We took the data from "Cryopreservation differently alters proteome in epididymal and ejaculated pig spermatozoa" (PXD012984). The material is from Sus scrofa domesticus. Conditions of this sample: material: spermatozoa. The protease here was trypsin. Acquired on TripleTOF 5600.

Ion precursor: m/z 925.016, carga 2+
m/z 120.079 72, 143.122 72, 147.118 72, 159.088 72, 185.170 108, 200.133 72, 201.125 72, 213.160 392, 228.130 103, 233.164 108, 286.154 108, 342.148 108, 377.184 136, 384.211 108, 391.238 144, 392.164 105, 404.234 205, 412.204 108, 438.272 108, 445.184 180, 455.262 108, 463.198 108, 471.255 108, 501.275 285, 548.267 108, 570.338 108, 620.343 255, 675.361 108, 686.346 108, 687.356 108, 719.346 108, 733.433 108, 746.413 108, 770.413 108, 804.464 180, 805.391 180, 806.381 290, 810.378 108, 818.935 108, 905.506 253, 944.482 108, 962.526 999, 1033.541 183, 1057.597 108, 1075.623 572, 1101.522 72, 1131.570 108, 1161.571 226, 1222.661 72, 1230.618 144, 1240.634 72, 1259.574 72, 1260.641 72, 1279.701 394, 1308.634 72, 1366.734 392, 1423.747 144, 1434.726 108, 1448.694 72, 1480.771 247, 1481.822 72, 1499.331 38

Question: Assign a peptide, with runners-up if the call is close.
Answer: VLVGGGSGFIGTALTQMLK (confidence 99%)

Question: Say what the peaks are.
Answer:
120.079  imm. F
213.160  b2
391.238  y3
620.343  y5
675.361  y13-NH3++
733.433  y6
804.464  y7
818.935  y17++
905.506  y8
962.526  y9
1057.597  y10-H2O
1075.623  y10
1279.701  y12
1366.734  y13
1423.747  y14
1480.771  y15

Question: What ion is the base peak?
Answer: The ion y9 accounts for m/z 962.526: the last 9 residues (GTALTQMLK), charge 1+.

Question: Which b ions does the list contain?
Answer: b2.

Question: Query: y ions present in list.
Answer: y3, y5, y6, y7, y8, y9, y10, y12, y13, y14, y15 and y17.

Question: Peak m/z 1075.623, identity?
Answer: m/z 1075.623 corresponds to y10, i.e. the last 10 residues (IGTALTQMLK), charge 1+.